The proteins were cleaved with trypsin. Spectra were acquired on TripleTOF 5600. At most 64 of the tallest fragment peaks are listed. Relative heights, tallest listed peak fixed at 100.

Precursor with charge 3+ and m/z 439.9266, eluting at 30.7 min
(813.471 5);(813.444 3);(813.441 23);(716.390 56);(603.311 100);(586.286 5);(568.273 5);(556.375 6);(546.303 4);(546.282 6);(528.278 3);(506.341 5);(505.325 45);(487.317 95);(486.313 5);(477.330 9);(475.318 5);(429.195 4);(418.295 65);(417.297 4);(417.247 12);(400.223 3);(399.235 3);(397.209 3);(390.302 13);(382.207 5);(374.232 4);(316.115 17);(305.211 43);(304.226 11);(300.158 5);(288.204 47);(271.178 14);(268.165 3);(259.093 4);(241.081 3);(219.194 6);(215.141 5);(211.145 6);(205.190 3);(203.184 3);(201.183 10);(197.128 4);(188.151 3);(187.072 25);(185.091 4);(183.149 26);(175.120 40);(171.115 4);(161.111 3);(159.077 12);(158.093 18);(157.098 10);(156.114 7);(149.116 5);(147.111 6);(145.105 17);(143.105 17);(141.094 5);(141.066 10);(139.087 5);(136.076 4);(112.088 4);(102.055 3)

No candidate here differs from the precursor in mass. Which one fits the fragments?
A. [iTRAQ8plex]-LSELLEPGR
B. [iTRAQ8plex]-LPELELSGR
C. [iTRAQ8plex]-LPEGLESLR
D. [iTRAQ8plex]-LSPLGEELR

The answer is D, [iTRAQ8plex]-LSPLGEELR. The counts of b and y ions that match are 4 for A, 2 for B, 3 for C and 9 for D.

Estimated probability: 0.99
Explained peaks:
imm. E: 102.055
imm. R-NH3: 112.088
internal-SP-CO: 157.098
y1-NH3: 158.093
internal-GE-CO: 159.077
y1: 175.120
internal-PL-CO: 183.149
internal-SP: 185.091
internal-GE: 187.072
internal-PL: 211.145
internal-EE-H2O: 241.081
internal-EE: 259.093
internal-PLG: 268.165
y2-NH3: 271.178
y2: 288.204
tag ion: 305.211
internal-GEE: 316.115
a1: 390.302
internal-PLGE: 397.209
y3-H2O: 399.235
y3-NH3: 400.223
y3: 417.247
b1: 418.295
internal-LGEE: 429.195
a2: 477.330
b2-H2O: 487.317
b2: 505.325
y4-H2O: 528.278
y4: 546.282
y5-NH3: 586.286
y5: 603.311
y6: 716.390
y7: 813.444